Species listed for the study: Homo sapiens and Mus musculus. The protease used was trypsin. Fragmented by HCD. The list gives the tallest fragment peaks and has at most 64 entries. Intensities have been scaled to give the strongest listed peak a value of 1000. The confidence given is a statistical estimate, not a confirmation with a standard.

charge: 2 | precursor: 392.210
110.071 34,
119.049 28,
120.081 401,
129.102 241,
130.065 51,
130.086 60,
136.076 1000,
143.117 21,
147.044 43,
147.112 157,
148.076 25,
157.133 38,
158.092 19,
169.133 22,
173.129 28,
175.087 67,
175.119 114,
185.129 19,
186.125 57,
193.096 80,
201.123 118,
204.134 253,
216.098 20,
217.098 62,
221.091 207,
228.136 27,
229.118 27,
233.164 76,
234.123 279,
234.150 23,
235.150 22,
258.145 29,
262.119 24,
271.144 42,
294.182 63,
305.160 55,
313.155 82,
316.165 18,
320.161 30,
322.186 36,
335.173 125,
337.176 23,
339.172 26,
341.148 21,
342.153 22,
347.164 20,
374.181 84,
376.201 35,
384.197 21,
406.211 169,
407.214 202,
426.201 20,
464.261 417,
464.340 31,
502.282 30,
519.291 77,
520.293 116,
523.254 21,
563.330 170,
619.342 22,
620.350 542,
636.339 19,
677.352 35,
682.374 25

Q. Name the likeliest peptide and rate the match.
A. YGVAAFR
Confidence: very likely

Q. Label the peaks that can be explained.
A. [(120.081, "imm(F)"), (136.076, "imm(Y)"), (158.092, "y1-NH3"), (175.119, "y1"), (193.096, "a2"), (221.091, "b2"), (228.136, "internal GVA"), (305.160, "y2-NH3"), (320.161, "b3"), (322.186, "y2"), (376.201, "y3-NH3"), (464.261, "y4"), (563.330, "y5"), (620.350, "y6")]